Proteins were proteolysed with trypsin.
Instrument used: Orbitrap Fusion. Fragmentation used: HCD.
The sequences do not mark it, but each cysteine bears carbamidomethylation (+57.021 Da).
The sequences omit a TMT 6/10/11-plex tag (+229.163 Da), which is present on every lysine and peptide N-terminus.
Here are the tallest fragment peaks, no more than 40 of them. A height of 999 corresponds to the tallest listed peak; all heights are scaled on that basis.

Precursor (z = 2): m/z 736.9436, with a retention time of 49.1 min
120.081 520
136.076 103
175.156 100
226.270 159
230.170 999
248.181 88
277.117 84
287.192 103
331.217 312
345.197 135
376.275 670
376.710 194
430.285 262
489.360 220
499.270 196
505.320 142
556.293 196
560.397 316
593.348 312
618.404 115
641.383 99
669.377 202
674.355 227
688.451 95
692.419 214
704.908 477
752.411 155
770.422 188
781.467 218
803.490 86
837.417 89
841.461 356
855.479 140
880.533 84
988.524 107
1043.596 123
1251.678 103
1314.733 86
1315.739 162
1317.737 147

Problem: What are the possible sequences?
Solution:
- TVYVYLEK | 99%

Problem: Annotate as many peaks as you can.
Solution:
376.275: y1+
505.320: y2+
618.404: y3+
781.467: y4+
880.533: y5+
1043.596: y6+
331.217: b1+
430.285: b2+
593.348: b3+
692.419: b4+
855.479: b5+
136.076: immonium Y
230.170: cleaved tag

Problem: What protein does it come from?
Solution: Cohesin subunit SA-2 (STAG2, Q8N3U4), residues 1017 to 1024.